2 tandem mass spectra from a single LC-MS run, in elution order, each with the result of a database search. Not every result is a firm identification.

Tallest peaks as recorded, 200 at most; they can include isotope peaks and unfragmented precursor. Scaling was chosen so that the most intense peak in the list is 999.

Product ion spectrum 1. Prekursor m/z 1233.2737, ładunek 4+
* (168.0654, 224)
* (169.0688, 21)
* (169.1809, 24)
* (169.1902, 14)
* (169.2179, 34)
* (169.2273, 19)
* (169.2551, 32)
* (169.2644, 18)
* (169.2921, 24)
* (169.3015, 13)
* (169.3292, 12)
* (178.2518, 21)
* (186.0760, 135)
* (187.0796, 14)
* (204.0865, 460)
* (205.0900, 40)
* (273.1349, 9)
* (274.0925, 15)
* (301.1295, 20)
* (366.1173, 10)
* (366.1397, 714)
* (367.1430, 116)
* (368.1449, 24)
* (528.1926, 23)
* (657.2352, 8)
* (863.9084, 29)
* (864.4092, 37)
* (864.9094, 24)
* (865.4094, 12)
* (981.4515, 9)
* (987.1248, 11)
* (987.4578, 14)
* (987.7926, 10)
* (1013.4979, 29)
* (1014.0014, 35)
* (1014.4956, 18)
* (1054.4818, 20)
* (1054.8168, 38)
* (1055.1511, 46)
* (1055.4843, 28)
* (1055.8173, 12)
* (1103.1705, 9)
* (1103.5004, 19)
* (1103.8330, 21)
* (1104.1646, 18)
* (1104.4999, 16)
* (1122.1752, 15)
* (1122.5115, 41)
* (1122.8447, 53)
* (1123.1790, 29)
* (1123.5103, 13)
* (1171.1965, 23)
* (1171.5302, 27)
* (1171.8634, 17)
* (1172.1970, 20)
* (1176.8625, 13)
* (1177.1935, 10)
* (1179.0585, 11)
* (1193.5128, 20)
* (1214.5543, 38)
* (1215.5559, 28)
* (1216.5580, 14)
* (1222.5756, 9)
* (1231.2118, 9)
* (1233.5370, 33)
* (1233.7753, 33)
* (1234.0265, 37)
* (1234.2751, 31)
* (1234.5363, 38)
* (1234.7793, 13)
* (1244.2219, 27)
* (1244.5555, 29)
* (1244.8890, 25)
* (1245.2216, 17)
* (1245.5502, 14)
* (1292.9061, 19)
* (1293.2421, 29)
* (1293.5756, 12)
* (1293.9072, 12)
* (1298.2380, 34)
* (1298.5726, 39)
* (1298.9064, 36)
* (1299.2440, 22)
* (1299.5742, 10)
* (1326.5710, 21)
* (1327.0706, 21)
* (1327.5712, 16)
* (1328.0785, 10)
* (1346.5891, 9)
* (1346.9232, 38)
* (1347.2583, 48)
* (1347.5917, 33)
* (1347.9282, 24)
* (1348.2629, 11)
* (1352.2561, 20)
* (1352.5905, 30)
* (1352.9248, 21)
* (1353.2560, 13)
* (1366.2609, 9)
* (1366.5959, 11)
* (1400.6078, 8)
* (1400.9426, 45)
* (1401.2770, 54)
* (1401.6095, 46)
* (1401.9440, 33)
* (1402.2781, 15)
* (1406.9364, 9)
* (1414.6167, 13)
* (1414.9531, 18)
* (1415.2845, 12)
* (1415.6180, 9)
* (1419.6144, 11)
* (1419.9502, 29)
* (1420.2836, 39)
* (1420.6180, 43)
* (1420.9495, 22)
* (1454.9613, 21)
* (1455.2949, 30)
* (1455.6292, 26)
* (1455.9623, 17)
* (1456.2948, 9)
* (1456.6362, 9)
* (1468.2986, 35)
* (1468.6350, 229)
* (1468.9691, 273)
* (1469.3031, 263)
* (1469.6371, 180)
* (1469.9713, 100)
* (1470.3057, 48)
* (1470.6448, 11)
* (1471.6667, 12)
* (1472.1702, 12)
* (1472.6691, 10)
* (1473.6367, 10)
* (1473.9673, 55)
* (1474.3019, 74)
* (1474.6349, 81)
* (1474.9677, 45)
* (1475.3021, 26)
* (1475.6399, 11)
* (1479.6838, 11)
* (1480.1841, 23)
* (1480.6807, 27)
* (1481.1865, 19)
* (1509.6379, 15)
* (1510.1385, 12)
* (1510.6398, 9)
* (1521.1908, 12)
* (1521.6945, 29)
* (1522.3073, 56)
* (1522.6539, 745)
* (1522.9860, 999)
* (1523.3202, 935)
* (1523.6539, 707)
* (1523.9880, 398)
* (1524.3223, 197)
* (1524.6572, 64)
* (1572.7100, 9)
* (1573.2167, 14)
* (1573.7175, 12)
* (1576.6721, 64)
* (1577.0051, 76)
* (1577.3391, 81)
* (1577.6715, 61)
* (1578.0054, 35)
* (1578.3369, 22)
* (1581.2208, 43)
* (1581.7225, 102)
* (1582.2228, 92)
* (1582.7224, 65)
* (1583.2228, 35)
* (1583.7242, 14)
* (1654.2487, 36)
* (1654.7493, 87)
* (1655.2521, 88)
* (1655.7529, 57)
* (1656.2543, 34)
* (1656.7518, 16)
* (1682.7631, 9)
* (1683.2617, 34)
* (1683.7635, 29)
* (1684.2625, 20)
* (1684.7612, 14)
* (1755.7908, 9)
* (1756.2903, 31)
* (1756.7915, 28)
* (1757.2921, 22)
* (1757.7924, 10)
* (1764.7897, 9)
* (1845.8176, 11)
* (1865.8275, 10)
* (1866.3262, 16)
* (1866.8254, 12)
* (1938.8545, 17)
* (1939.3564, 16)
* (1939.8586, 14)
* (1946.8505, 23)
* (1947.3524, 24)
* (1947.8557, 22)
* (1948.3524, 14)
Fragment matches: nothing assigned
Putative peptide: unidentified
Precursor neutral mass: 4929.066 Da

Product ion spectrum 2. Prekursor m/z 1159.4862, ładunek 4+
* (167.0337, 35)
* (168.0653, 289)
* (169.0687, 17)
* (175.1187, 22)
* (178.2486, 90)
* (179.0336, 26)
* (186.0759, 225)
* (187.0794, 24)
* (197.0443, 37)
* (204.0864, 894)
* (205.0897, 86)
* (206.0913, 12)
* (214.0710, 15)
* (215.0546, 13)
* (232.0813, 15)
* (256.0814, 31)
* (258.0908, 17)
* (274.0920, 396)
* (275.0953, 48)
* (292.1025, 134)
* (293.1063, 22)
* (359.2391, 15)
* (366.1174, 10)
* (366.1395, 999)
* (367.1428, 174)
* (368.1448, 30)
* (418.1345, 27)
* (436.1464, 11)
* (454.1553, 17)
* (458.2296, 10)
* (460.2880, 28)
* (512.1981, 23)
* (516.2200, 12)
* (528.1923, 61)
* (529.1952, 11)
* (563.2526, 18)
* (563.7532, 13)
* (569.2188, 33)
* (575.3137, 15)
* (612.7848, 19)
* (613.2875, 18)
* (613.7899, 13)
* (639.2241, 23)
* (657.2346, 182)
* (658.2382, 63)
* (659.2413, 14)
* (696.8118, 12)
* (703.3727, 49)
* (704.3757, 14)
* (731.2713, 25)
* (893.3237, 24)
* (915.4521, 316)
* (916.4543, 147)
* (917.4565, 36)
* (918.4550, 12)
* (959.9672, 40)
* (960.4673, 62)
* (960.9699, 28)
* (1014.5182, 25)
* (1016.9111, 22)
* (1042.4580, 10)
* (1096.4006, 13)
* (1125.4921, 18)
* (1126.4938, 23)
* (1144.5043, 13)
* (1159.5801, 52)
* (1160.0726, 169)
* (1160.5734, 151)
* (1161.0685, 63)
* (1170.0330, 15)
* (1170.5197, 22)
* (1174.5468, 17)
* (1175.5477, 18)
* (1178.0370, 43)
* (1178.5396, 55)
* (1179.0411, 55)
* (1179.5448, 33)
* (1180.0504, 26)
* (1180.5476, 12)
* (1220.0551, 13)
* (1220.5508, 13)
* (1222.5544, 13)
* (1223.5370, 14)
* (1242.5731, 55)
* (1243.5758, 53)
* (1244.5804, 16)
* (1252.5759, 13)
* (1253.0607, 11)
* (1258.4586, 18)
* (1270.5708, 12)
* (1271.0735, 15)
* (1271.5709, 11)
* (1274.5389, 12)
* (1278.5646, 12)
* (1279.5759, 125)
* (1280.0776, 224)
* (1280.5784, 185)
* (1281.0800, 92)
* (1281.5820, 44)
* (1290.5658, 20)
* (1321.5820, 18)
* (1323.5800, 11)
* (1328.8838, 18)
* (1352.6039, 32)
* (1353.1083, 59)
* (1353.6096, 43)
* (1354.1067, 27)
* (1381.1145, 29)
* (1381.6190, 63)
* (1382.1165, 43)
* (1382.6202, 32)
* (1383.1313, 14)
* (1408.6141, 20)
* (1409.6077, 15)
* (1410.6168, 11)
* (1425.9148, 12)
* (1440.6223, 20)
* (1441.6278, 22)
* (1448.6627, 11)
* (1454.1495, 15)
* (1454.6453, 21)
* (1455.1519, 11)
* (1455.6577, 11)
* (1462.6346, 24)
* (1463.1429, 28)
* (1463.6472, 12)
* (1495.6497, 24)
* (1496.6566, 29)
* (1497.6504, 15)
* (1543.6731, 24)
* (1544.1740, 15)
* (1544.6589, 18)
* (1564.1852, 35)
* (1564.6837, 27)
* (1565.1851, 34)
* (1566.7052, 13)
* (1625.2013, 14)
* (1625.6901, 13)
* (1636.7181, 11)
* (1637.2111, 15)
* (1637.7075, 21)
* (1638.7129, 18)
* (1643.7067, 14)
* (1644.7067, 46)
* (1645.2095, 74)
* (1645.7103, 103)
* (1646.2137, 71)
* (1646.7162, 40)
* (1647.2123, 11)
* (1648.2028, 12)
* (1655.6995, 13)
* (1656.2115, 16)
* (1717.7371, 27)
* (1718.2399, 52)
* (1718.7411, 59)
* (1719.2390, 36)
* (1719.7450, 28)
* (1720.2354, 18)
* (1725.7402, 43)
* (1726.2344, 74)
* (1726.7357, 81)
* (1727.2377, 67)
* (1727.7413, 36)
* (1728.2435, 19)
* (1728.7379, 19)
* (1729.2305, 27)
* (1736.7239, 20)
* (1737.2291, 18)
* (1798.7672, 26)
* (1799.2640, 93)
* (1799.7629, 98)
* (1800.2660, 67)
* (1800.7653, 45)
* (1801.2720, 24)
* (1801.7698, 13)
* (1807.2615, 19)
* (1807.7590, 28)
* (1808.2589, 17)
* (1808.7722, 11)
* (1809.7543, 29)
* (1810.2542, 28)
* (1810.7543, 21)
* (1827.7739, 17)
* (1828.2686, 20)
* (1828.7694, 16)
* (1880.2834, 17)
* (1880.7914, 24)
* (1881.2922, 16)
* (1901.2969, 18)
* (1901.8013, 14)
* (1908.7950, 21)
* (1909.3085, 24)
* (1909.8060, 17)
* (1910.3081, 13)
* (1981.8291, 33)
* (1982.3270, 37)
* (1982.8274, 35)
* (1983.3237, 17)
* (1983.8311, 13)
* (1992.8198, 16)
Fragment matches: y1 175.12; y3 359.24; y4 460.29; y5 575.31; y6 703.37; y8 915.45; y8^2+ 458.23; y9 1014.52; y10 1174.55; y11 1321.58; y12 1408.61; y13 1495.65; b13 1440.62; HexNAc-2H2O 168.07; HexNAc-H2O 186.08; HexNAc 204.09; HexHexNAc 366.14; HexHexNAcFuc 512.20; Hex2HexNAc 528.19; Y0^2+ 1178.04; Y1^2+ 1279.58; Y1+Fuc^2+ 1352.60; Y2^2+ 1381.11; Y2+Fuc^2+ 1454.15; HexNAc-2H2O iso1 169.07; HexNAc-H2O iso1 187.08; HexNAc iso1 205.09; HexNAc iso2 206.09; HexHexNAc iso1 367.14; HexHexNAc iso2 368.14; Hex2HexNAc iso1 529.20; y6 iso1 704.38; y8 iso1 916.45; y8 iso2 917.46; y8 iso3 918.46; y10 iso1 1175.55; Y0^2+ iso1 1178.54; Y0^2+ iso2 1179.04; Y0^2+ iso3 1179.54; Y1^2+ iso1 1280.08; Y1^2+ iso2 1280.58; Y1^2+ iso3 1281.08; Y1+Fuc^2+ iso1 1353.11; Y1+Fuc^2+ iso2 1353.61; Y1+Fuc^2+ iso3 1354.11; Y2^2+ iso1 1381.62; Y2^2+ iso2 1382.12; Y2^2+ iso3 1382.62; y12 iso1 1409.61; y12 iso2 1410.62; b13 iso1 1441.63; Y2+Fuc^2+ iso1 1454.65; Y2+Fuc^2+ iso2 1455.15; Y2+Fuc^2+ iso3 1455.66; y13 iso1 1496.66; y13 iso2 1497.65
Putative peptide: GLTFQQNASSM(+15.99)C(+57.02)VPDQDTAIR carrying about 2280 Da of N-glycan of unsettled composition
Certainty: 90%
Precursor neutral mass: 4633.916 Da

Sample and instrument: Source organism: Homo sapiens. Protein digestion was performed with trypsin. Spectra were acquired by HCD fragmentation; the instrument was Orbitrap Fusion Lumos.